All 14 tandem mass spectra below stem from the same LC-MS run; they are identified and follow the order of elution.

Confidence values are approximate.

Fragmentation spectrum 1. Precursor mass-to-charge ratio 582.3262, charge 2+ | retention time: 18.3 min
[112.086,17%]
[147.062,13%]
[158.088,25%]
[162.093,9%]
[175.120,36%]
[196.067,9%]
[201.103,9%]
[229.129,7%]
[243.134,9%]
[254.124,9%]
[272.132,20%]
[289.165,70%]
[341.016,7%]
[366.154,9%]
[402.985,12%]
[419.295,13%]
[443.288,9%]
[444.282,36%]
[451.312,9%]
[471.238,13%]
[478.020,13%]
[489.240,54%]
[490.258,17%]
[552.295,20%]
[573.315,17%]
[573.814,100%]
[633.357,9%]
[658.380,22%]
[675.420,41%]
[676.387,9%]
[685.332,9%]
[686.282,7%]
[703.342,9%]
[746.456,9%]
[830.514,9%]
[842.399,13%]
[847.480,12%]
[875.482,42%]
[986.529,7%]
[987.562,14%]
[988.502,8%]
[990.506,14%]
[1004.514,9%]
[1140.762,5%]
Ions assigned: 112.086 (Imm-R-NH3), 175.120 (y1), 272.132 (y2-NH3), 289.165 (y2), 471.238 (y4-H2O), 489.240 (y4), 573.315 (prec-H2O^2), 573.814 (prec-NH3^2), 658.380 (b3-NH3), 675.420 (b3), 685.332 (y6-H2O), 703.342 (y6), 746.456 (b4), 875.482 (b5)
Plausible peptides: {"[iTRAQ8plex]-RVDAENR": "95%"}
Intensity explained: 57%
Protein match: Prelamin-A/C (LMNA, P02545)
Residues: 190-196
Measured neutral mass: 1162.638 Da
Order not fixed by the main ion series: V2-D3

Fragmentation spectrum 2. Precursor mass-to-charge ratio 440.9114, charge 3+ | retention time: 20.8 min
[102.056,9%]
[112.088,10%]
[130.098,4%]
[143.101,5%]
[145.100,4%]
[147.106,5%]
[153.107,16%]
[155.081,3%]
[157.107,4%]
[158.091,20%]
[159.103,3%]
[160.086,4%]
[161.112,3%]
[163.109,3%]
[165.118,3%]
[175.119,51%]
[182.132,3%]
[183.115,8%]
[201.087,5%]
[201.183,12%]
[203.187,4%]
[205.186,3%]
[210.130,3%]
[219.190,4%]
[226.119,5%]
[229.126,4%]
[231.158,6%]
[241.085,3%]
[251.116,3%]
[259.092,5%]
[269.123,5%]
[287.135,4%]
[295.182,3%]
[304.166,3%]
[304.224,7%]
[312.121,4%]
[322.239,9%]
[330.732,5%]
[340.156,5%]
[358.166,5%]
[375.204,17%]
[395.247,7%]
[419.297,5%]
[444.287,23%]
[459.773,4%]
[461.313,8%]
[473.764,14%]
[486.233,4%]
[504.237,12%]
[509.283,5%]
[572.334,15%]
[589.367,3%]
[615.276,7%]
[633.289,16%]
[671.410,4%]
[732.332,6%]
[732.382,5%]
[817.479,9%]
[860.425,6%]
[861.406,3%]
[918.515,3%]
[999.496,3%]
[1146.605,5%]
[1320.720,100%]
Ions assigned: 102.056 (Imm-E), 112.088 (Imm-R-NH3), 157.107 (y1-H2O), 158.091 (y1-NH3), 175.119 (y1), 231.158 (b1^2), 287.135 (y2-NH3), 304.166 (y2), 358.166 (y3-NH3), 375.204 (y3), 461.313 (b1), 473.764 (b5^2), 486.233 (y4-H2O), 504.237 (y4), 509.283 (b6^2), 572.334 (b2-NH3), 589.367 (b2), 615.276 (y5-H2O), 633.289 (y5), 671.410 (b3-NH3), 817.479 (b4), 860.425 (y7), 1146.605 (b7), 1320.720 (prec)
Plausible peptides: {"[iTRAQ8plex]-RQVEEAER": "99%"}
Intensity explained: 62%
Protein match: Plectin (PLEC, Q15149)
Residues: 2246-2253
Measured neutral mass: 1319.712 Da
Order not fixed by the main ion series: none

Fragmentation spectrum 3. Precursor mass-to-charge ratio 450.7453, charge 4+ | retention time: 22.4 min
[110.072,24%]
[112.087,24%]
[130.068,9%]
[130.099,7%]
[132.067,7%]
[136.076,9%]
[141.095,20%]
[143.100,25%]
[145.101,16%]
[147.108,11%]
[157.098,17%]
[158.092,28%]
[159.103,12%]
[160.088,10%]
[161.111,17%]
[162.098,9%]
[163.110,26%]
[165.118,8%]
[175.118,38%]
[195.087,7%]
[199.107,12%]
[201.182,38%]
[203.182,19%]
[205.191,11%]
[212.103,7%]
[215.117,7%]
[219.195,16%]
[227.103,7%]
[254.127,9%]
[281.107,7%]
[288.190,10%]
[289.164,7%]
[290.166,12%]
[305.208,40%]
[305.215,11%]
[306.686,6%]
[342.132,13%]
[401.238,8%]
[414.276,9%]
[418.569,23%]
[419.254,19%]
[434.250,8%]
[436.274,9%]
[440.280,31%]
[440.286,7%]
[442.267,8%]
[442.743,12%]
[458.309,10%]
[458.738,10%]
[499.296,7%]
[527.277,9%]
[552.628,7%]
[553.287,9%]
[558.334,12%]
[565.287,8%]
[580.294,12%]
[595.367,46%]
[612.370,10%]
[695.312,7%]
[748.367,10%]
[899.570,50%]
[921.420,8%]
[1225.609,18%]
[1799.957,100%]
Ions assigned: 110.072 (Imm-H), 112.087 (Imm-R-NH3), 158.092 (y1-NH3), 175.118 (y1), 305.215 (tag ion), 414.276 (a1), 442.267 (b1), 499.296 (b2), 612.370 (b3), 1799.957 (prec)
Plausible peptides: {"[iTRAQ8plex]-HGLLEGDIAAQSER": "90%"}
Intensity explained: 25%
Protein match: Spectrin beta chain, non-erythrocytic 4 (SPTBN4, Q9H254)
Residues: 577-590
Measured neutral mass: 1798.952 Da
Order not fixed by the main ion series: L4-E13

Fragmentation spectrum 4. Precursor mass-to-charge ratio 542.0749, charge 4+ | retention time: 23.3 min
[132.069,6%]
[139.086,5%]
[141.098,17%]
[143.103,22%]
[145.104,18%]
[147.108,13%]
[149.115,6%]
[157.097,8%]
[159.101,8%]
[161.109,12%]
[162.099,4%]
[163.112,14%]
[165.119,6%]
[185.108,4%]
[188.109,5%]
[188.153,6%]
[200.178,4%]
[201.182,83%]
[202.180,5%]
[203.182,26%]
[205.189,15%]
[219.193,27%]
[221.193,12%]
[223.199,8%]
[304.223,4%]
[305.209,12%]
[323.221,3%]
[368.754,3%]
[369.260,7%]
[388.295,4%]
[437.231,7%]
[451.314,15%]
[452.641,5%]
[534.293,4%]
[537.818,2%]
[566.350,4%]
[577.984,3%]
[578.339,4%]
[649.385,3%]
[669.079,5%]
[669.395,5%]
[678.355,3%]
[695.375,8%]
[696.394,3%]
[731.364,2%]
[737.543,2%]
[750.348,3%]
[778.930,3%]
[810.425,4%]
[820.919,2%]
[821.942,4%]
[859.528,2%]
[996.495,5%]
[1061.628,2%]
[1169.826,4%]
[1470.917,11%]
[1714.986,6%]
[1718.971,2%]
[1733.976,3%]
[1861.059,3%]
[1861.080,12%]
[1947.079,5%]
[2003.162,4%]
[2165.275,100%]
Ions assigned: 369.260 (b1^2), 451.314 (y1), 452.641 (b4^3), 537.818 (prec-NH3^4), 566.350 (y2), 678.355 (y3-NH3), 695.375 (y3), 810.425 (y4), 996.495 (y6), 1169.826 (b2), 1470.917 (b5), 1714.986 (b7)
Plausible peptides: {"[iTRAQ8plex]-K[iTRAQ8plex]K[iTRAQ8plex]GEDEDK[iTRAQ8plex]": "90%"}
Intensity explained: 12%
Protein match: Proteasome activator complex subunit 1 (PSME1, Q06323)
Residues: 90-97
Measured neutral mass: 2164.270 Da
Order not fixed by the main ion series: G3-E4

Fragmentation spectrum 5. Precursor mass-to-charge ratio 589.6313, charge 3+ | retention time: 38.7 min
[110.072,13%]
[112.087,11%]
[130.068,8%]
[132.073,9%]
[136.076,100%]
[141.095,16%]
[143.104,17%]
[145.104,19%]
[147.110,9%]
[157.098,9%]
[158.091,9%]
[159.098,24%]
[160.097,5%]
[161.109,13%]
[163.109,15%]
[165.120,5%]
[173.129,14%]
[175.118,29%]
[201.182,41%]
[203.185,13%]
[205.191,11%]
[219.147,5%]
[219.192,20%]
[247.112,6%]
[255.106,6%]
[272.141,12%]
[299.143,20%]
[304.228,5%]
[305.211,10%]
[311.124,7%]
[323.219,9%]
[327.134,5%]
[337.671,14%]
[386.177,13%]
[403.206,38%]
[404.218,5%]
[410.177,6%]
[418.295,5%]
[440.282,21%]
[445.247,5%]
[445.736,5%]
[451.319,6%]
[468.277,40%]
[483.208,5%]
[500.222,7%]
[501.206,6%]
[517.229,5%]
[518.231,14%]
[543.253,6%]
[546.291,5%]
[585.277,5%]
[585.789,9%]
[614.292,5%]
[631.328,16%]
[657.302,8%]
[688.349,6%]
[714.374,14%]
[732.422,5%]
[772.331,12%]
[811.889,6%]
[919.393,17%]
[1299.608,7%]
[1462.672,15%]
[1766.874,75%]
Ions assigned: 112.087 (Imm-R-NH3), 136.076 (Imm-Y), 158.091 (y1-NH3), 175.118 (y1), 305.211 (tag ion), 337.671 (y5^2), 386.177 (y3-NH3), 403.206 (y3), 440.282 (a1), 468.277 (b1), 500.222 (y4-H2O), 501.206 (y4-NH3), 518.231 (y4), 631.328 (b2), 657.302 (y5-NH3), 714.374 (b3-H2O), 772.331 (y6-NH3), 919.393 (y7-NH3), 1299.608 (y10), 1766.874 (prec)
Plausible peptides: {"[iTRAQ8plex]-YYTVFDRDNNR": "99%"}
Intensity explained: 51%
Protein match: Cathepsin D (CTSD, P07339)
Residues: 393-403
Measured neutral mass: 1765.872 Da
Order not fixed by the main ion series: T3-D6

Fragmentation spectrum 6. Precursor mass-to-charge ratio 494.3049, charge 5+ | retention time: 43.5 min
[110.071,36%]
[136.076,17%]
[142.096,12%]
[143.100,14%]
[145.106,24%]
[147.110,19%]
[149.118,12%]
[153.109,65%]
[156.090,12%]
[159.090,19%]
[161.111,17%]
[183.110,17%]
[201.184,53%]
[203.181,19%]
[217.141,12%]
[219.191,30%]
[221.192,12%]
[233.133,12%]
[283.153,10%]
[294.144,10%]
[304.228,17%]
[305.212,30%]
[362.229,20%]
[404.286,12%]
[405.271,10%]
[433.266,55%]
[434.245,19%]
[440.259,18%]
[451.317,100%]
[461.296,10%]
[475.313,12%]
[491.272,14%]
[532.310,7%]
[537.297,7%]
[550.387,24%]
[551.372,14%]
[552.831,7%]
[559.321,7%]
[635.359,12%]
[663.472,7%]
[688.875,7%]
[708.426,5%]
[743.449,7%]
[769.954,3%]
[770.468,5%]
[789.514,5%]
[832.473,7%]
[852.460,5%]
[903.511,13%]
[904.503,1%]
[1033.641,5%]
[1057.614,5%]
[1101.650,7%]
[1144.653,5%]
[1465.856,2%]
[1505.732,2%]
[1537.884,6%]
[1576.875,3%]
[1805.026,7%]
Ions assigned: 110.071 (Imm-H), 305.212 (tag ion), 405.271 (a1), 433.266 (b1), 451.317 (y1), 550.387 (y2), 663.472 (y3), 903.511 (b6), 1537.884 (b11), 1805.026 (b14)
Plausible peptides: {"[iTRAQ8plex]-QVTAAQLHLRDPVAIVK[iTRAQ8plex]": "90%"}
Intensity explained: 31%
Protein match: Large ribosomal subunit protein uL13m (MRPL13, Q9BYD1)
Residues: 89-105
Measured neutral mass: 2466.488 Da
Order not fixed by the main ion series: V2-Q6, L7-D11, P12-A14

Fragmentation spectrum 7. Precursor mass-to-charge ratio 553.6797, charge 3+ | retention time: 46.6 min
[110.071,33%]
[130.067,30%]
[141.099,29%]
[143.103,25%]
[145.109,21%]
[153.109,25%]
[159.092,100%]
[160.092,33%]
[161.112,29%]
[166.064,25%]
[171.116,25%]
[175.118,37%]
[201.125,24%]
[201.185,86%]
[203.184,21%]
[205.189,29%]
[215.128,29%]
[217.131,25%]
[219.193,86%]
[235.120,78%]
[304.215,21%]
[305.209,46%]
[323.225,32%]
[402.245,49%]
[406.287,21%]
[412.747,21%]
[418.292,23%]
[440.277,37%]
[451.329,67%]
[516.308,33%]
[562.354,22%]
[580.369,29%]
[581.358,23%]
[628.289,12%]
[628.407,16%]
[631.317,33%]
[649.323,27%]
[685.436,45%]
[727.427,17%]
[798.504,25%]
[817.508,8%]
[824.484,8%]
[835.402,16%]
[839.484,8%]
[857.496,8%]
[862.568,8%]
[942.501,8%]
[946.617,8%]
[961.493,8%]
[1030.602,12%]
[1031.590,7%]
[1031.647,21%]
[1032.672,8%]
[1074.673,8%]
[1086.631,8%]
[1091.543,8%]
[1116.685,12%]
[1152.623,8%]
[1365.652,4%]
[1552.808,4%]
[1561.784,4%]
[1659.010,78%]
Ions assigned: 175.118 (y1), 305.209 (tag ion), 402.245 (y4), 418.292 (b1), 516.308 (b7^2), 628.407 (y6), 685.436 (y7), 798.504 (y8), 1031.590 (b7), 1659.010 (prec)
Plausible peptides: {"[iTRAQ8plex]-IRGETLGIIGLGR": "90%"}
Intensity explained: 22%
Protein match: C-terminal-binding protein 1 (CTBP1, Q13363)
Residues: 172-184
Measured neutral mass: 1658.017 Da
Order not fixed by the main ion series: R2-T5, G10-G12

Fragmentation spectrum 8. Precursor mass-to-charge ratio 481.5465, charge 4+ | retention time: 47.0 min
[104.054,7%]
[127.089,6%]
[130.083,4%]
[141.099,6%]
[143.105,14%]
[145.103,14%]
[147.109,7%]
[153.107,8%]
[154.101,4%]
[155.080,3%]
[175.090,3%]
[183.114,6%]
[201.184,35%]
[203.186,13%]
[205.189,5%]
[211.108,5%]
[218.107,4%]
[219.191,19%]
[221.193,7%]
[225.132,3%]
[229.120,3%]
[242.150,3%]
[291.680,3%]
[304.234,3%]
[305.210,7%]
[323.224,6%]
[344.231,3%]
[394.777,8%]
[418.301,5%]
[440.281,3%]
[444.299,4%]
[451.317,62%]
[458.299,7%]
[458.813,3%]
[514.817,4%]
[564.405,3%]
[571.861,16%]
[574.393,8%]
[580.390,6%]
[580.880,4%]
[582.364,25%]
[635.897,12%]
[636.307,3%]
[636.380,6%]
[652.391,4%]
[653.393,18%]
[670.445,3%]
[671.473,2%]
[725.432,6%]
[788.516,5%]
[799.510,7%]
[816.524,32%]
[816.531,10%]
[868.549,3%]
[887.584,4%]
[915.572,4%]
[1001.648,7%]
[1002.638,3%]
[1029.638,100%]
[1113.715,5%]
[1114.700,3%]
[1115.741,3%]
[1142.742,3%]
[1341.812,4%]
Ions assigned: 104.054 (Imm-M), 211.108 (internal-EV-H2O), 229.120 (internal-EV), 242.150 (internal-LQ), 291.680 (y2^2), 305.210 (tag ion), 418.301 (b1), 451.317 (y1), 458.299 (b5^2), 571.861 (b7^2), 574.393 (b2), 582.364 (y2), 635.897 (b8^2), 636.380 (y3-NH3), 653.393 (y3), 670.445 (b3-NH3), 799.510 (b4-NH3), 816.524 (b4), 1029.638 (b6), 1142.742 (b7), 1341.812 (b9)
Plausible peptides: {"[iTRAQ8plex]-LRLEVNLQAMK[iTRAQ8plex]": "99%"}
Intensity explained: 55%
Protein match: Myosin-9 (MYH9, P35579)
Residues: 1556-1566
Measured neutral mass: 1922.157 Da
Order not fixed by the main ion series: L3-E4

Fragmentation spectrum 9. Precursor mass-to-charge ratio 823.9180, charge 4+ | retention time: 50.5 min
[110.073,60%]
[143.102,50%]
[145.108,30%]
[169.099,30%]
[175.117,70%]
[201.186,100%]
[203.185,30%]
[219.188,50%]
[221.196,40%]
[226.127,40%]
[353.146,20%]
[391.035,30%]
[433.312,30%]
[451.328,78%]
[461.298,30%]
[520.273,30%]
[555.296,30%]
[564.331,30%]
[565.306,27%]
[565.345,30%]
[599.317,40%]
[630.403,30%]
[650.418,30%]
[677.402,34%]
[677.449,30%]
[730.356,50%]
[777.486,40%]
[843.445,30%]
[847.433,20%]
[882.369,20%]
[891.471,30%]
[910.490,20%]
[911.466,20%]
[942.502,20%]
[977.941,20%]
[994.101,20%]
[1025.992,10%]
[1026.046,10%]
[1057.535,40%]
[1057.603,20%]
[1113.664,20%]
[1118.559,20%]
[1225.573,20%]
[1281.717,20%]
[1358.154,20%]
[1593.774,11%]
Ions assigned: 175.117 (y1), 599.317 (b2), 730.356 (b3), 843.445 (b4), 847.433 (y15^2), 942.502 (b5), 1025.992 (y19-NH3^2), 1057.535 (b6), 1118.559 (y21^2)
Plausible peptides: {"[iTRAQ8plex]-YMMIVDPAISSSGPAGSYRPYDEGLRR": "90%"}
Intensity explained: 20%
Protein match: Lysosomal alpha-glucosidase (GAA, P10253)
Residues: 438-464
Measured neutral mass: 3291.643 Da
Order not fixed by the main ion series: Y1-M2, P7-S12, G13-R26

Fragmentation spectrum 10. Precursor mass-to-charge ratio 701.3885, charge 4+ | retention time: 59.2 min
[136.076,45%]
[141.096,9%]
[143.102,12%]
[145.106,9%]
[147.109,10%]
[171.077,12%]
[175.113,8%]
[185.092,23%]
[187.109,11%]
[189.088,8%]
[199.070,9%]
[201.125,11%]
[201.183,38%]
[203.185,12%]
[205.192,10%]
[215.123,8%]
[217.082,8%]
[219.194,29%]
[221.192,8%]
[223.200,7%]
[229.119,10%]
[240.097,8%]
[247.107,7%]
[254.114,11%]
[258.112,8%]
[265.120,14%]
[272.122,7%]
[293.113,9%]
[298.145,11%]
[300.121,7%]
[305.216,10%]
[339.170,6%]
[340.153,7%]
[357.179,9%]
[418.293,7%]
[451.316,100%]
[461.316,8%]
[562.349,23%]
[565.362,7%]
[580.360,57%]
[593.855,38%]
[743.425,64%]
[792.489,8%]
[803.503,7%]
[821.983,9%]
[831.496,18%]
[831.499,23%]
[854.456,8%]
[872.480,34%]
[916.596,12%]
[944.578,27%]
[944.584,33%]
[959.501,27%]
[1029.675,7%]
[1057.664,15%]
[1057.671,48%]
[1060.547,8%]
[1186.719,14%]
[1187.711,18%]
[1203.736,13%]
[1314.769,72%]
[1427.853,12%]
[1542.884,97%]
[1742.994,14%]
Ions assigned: 136.076 (Imm-Y), 171.077 (internal-TS-H2O), 189.088 (internal-TS), 199.070 (internal-SE-H2O), 201.125 (internal-VT), 217.082 (internal-SE), 229.119 (internal-LD), 265.120 (internal-EY-CO), 293.113 (internal-EY), 357.179 (internal-QLD), 451.316 (y1), 461.316 (b1), 562.349 (y2-H2O), 580.360 (y2), 593.855 (b7^2), 743.425 (y3), 803.503 (a4), 831.499 (b4), 854.456 (y4-H2O), 944.584 (b5), 959.501 (y5), 1029.675 (a6), 1057.664 (b6), 1060.547 (y6), 1186.719 (b7), 1314.769 (b8), 1427.853 (b9), 1542.884 (b10), 1742.994 (b12)
Plausible peptides: {"[iTRAQ8plex]-RIQEIIEQLDVTTSEYEK[iTRAQ8plex]": "99%"}
Intensity explained: 62%
Protein match: 60 kDa heat shock protein, mitochondrial (HSPD1, P10809)
Residues: 370-387
Measured neutral mass: 2801.525 Da
Order not fixed by the main ion series: I2-E4, V11-T12, S14-E15

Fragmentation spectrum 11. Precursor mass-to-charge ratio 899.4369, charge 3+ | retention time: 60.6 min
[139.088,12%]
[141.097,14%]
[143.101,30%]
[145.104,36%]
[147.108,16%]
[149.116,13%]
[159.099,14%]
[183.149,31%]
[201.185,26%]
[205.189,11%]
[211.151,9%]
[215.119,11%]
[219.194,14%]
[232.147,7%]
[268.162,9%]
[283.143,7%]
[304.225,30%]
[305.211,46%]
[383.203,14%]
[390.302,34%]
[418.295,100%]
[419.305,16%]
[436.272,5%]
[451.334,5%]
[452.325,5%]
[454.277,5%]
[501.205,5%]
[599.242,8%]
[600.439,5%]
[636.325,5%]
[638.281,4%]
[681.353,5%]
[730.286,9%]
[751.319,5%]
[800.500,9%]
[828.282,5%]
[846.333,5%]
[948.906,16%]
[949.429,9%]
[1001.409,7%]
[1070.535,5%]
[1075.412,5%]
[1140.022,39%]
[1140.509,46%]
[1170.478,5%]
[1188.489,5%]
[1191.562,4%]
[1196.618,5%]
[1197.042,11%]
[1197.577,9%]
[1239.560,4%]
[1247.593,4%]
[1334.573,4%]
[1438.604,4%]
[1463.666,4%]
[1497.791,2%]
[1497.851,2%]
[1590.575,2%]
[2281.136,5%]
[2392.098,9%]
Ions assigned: 305.211 (tag ion), 390.302 (a1), 418.295 (b1), 501.205 (y8^2), 599.242 (y5), 600.439 (a3), 730.286 (y6), 828.282 (y7-NH3), 948.906 (y16^2), 1001.409 (y8), 1140.022 (y20^2), 1197.577 (b18^2)
Plausible peptides: {"[iTRAQ8plex]-LPIGDVATQYFADRDMFC[Methylthio]AGR": "90%"}
Intensity explained: 36%
Protein match: T-complex protein 1 subunit eta (CCT7, Q99832)
Residues: 293-313
Measured neutral mass: 2695.289 Da
Order not fixed by the main ion series: P2-D5, V6-D13, R14-D15, F17-C18, A19-R21

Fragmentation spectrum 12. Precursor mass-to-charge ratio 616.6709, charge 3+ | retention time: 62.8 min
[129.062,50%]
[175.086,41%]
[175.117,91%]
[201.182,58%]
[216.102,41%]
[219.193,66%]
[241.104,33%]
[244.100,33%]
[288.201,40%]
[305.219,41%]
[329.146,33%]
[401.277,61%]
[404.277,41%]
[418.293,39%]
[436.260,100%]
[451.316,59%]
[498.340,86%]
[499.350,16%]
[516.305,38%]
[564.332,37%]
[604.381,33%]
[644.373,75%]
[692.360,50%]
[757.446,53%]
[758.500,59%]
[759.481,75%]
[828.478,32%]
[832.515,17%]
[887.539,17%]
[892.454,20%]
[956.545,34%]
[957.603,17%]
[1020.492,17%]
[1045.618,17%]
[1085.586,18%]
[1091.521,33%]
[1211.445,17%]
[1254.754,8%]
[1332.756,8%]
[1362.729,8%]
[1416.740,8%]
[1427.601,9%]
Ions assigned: 175.117 (y1), 288.201 (y2), 401.277 (y3), 436.260 (b1), 516.305 (y4), 644.373 (y5), 692.360 (b3), 757.446 (y6), 828.478 (y7), 892.454 (b5), 956.545 (y8), 1020.492 (b6), 1085.586 (y9), 1091.521 (b7)
Plausible peptides: {"[iTRAQ8plex]-MQQAEQALQDILR": "99%"}
Intensity explained: 41%
Protein match: Laminin subunit gamma-2 (LAMC2, Q13753)
Residues: 653-665
Measured neutral mass: 1846.991 Da
Order not fixed by the main ion series: none

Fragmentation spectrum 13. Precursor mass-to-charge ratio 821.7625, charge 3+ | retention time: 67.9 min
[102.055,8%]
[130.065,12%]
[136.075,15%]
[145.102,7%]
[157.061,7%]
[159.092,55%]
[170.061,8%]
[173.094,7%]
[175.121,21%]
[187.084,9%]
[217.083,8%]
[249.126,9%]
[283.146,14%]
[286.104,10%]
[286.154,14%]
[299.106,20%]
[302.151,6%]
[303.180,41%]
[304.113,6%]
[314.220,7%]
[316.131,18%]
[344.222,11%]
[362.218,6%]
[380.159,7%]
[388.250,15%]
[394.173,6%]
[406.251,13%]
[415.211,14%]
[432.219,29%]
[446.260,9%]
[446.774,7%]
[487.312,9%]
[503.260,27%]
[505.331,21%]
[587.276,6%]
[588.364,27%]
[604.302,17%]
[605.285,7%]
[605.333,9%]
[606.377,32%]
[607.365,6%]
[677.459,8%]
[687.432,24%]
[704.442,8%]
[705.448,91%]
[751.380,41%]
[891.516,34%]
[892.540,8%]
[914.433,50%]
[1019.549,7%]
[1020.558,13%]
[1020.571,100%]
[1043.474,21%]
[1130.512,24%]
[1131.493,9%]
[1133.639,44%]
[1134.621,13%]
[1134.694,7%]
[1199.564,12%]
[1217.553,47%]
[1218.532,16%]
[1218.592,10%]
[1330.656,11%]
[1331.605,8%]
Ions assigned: 102.055 (Imm-E), 136.075 (Imm-Y), 159.092 (Imm-W), 173.094 (internal-TA), 175.121 (y1), 217.083 (internal-SE), 249.126 (internal-FT), 286.104 (internal-SSE-H2O), 286.154 (y2-NH3), 303.180 (y2), 304.113 (internal-SSE), 316.131 (internal-WE), 432.219 (y3), 487.312 (b2-H2O), 503.260 (y4), 505.331 (b2), 587.276 (y5-NH3), 588.364 (b3-H2O), 604.302 (y5), 606.377 (b3), 687.432 (b4-H2O), 705.448 (b4), 751.380 (y6), 891.516 (b5), 914.433 (y7), 1020.571 (b6), 1043.474 (y8), 1130.512 (y9), 1133.639 (b7), 1217.553 (y10)
Plausible peptides: {"[iTRAQ8plex]-TVTVWELISSEYFTAEQR": "99%"}
Intensity explained: 72%
Protein match: Plectin (PLEC, Q15149)
Residues: 3387-3404
Measured neutral mass: 2462.266 Da
Order not fixed by the main ion series: T1-V2

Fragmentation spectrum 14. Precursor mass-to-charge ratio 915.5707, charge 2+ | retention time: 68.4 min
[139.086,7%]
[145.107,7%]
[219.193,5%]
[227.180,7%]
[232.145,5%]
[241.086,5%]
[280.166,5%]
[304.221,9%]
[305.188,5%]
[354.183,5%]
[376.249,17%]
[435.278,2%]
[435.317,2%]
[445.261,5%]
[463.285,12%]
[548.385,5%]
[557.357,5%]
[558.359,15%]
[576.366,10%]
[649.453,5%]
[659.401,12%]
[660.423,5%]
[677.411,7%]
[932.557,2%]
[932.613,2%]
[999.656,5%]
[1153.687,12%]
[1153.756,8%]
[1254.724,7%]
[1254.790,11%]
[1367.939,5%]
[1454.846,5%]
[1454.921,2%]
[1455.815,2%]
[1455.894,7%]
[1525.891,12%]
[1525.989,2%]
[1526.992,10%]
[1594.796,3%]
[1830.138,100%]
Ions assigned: 232.145 (y2), 376.249 (b1), 435.278 (a2), 463.285 (b2), 558.359 (b3-H2O), 576.366 (b3), 659.401 (b4-H2O), 677.411 (b4), 999.656 (y9), 1254.790 (y12), 1454.921 (y14), 1830.138 (prec)
Plausible peptides: {"[iTRAQ8plex]-ASITPGTILIILTGR": "90%"}
Intensity explained: 55%
Protein match: Large ribosomal subunit protein eL6 (RPL6, Q02878)
Residues: 142-156
Measured neutral mass: 1829.127 Da
Order not fixed by the main ion series: P5-G6, T7-T13, G14-R15

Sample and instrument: Derived from Homo sapiens. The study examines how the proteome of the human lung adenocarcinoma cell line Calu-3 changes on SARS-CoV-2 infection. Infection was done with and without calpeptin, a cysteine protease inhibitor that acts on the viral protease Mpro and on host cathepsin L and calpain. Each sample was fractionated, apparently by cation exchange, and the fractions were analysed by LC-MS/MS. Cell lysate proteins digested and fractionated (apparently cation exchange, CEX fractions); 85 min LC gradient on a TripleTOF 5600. Experimental condition: strain: Calu-3; material: cells. The proteins had been digested by trypsin. Measurements were performed with TripleTOF 5600 as the instrument.